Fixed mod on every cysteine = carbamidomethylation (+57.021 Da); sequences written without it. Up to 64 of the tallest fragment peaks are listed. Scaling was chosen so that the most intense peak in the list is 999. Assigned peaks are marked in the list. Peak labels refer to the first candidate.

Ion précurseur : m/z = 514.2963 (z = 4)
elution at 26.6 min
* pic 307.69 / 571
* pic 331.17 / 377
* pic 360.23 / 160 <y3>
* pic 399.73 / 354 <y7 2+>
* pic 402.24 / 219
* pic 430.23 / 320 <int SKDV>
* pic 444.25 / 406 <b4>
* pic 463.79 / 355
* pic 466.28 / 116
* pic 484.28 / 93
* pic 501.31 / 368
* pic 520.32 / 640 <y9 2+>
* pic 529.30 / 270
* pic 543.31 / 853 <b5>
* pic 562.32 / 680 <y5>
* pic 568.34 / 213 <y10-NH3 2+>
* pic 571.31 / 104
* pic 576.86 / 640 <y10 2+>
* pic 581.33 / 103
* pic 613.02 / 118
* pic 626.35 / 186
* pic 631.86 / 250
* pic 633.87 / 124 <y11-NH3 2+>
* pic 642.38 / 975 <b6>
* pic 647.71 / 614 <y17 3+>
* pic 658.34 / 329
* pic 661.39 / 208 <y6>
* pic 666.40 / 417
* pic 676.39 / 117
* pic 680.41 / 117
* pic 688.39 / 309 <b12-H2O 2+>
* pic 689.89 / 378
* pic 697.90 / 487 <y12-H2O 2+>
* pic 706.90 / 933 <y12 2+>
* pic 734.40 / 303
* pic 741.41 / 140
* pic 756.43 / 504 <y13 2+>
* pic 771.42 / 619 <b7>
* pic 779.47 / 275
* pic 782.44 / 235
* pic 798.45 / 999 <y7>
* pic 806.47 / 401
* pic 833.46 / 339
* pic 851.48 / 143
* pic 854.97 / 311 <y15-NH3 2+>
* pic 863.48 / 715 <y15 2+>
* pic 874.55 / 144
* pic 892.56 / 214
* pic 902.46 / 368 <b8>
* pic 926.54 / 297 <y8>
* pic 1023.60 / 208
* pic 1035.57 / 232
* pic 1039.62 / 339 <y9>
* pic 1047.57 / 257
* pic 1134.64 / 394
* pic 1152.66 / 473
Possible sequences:
1. ISKDVVEMLLKHVTTVKN (near certain, 99%)
Modified residues: none; Chemical formula: C91H160N24O27S; Cleavages seen: 13 of 17; Protein match: V-type proton ATPase subunit G1 (VHA-G1, O82628); Location: 93-110; Species: Arabidopsis thaliana; Precursor neutral mass: 2053.156 Da

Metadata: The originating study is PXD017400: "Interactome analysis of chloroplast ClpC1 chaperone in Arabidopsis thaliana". This sample is of Arabidopsis thaliana origin. The sample: material: rosette leaf, StrepTactin affinity eluate. The peptides result from digestion with trypsin. For these measurements the instrument was Q Exactive.